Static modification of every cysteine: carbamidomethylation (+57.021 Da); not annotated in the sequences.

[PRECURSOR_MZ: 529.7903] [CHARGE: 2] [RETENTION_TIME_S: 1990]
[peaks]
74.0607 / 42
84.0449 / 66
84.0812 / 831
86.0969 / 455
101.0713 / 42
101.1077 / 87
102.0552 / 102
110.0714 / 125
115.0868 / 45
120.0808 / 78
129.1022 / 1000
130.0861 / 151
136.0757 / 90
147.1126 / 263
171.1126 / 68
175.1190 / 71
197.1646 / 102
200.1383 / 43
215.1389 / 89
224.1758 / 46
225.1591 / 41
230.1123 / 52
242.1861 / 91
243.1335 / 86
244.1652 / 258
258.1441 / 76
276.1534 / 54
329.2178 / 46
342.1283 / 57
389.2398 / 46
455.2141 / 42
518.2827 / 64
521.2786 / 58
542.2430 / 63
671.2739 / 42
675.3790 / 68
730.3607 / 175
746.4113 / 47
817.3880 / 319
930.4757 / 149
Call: KLSPN(+0.98)ELEK (0.98)
Monoisotopic mass: 1057.5655 Da
Mass error: +0.5 ppm
Intensity explained: 75%
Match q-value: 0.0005
Residues whose order the peaks leave open: P4-N5
Identified fragments: 84.0449 = immonium E-H2O, 84.0812 = immonium K-NH3, 86.0969 = immonium L/I, 101.1077 = a1, 102.0552 = immonium E, 129.1022 = y1-H2O, 130.0861 = y1-NH3, 147.1126 = y1, 224.1758 = b2-H2O, 225.1591 = b2-NH3, 242.1861 = b2, 258.1441 = y2-H2O, 276.1534 = y2, 329.2178 = b3, 342.1283 = internal PN(+0.98)E, 389.2398 = y3, 455.2141 = internal PN(+0.98)EL, 518.2827 = y4, 521.2786 = p-NH3++, 730.3607 = y6, 817.3880 = y7, 930.4757 = y8

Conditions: Proteins were proteolysed with trypsin. The spectra come from Q Exactive Plus, and fragmentation was by HCD.